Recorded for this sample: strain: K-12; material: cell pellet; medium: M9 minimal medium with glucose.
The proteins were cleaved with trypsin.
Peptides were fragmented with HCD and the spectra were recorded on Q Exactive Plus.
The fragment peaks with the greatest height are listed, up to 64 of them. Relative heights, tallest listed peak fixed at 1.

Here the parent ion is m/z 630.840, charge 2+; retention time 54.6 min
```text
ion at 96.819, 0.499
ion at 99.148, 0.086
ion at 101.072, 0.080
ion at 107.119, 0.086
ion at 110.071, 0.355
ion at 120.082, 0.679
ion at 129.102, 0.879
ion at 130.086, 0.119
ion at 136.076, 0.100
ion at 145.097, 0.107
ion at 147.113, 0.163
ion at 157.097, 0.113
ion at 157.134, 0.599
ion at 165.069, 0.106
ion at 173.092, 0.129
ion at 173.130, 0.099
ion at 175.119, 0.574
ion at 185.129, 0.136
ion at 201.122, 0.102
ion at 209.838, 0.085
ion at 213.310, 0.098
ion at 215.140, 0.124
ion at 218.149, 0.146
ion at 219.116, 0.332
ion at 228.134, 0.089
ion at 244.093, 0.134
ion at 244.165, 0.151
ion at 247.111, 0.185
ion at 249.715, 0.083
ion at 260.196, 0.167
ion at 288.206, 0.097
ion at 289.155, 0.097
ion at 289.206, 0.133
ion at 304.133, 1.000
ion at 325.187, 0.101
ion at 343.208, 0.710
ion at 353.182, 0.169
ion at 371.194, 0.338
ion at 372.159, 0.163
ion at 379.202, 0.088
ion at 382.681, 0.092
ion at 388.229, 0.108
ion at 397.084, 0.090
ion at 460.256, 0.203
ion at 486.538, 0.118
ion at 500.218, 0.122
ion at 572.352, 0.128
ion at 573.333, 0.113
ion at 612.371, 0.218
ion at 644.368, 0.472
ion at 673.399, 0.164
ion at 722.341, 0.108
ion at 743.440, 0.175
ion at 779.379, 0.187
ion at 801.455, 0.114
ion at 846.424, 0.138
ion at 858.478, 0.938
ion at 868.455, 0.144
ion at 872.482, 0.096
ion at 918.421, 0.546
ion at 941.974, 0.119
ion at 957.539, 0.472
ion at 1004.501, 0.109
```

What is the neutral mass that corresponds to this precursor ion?
1259.665 Da; that is (m/z − 1.00728) times 2.

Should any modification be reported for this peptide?
Affirmative: oxidation on M3.

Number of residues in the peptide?
Peptide length = 12 residues.

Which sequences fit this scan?
GVM[Oxidation]VGQTAIVNR (prob. 99%)

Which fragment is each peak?
y1: 175.119
y3: 388.229
y5: 572.352
y6: 673.399
y7: 801.455
y8: 858.478
y9: 957.539
b2: 157.097
b3: 304.133
a2: 129.102
immonium Q: 101.072